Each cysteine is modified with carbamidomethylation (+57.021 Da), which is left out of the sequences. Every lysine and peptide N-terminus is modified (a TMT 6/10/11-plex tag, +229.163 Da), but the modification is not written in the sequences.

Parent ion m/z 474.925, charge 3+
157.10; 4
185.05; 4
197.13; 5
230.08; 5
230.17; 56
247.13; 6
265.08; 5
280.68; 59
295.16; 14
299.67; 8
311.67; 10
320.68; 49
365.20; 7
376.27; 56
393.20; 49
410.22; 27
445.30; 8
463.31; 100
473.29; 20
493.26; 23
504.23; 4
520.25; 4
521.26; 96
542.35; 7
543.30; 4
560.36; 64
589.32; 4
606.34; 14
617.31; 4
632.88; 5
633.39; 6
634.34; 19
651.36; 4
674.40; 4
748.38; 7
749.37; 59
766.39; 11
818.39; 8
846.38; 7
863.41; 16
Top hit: M(diox)QLDNPSK
Probability correct: 90%
Molecular formula: C54[13C]8H105N13[15N]2O20S; Monoisotopic mass: 1421.7590 Da; Matched intensity: 76%; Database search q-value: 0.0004; Source protein: Acetyl-CoA carboxylase 1 (Acaca, Q5SWU9); Position in protein: 817-824; Precursor neutral mass: 1421.753 Da; Order not fixed by the main ion series: none
Ions assigned: 463.31 -> y2 | 521.26 -> b2 | 560.36 -> y3 | 749.37 -> b4 | 280.68 -> y3 2+ | 230.17 -> intact tag | 376.27 -> y1 | 393.20 -> b1 | 493.26 -> a2 | 634.34 -> b3 | 863.41 -> b5 | 606.34 -> a3 | 445.30 -> y2-H2O | 365.20 -> a1 | 846.38 -> b5-NH3 | 542.35 -> y3-H2O | 230.08 -> internal DN | 617.31 -> b3-NH3 | 504.23 -> b2-NH3 | 674.40 -> y4

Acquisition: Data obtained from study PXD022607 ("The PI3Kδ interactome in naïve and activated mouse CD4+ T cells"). Taxon: Mus musculus. Recorded for this sample: material: CD4+ T cell blasts; extract: streptavidin affinity purification; mixed: p110δ-AviTag vs control pull-down, unstimulated vs TCR-stimulated. The proteins underwent trypsin digestion. Instrument: Q Exactive Plus, HCD.